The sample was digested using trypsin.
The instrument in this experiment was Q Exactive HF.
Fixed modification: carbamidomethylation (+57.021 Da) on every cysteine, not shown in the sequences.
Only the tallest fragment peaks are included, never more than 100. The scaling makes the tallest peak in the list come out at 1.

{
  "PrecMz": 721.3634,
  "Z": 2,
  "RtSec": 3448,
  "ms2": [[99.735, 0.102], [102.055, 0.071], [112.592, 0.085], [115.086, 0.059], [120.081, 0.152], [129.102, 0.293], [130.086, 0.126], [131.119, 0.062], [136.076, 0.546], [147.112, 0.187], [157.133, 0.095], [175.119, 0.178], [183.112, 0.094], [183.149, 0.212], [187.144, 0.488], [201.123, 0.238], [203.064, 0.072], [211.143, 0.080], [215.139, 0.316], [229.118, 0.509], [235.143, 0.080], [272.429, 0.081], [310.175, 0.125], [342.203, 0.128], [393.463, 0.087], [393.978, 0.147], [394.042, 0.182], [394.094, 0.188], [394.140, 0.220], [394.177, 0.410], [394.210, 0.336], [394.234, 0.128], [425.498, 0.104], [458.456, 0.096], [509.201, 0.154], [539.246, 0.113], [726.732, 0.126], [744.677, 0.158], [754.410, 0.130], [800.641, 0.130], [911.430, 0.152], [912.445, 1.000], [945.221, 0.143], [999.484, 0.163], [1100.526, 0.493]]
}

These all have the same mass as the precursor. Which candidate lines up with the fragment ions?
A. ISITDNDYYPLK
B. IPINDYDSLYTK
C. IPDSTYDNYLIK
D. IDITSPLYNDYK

Result: D, IDITSPLYNDYK. How many b and y ions match? 3 for A, 2 for B, 2 for C and 8 for D.

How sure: 99%
Annotated peaks: 147.11 y1; 310.18 y2; 539.25 y4; 912.45 y7; 999.48 y8; 1100.53 y9; 229.12 b2; 342.20 b3; 129.10 y1-H2O; 130.09 y1-NH3; 201.12 a2; 183.15 internal-PL-CO; 187.14 internal-IT-CO; 211.14 internal-PL; 215.14 internal-IT; 136.08 imm. Y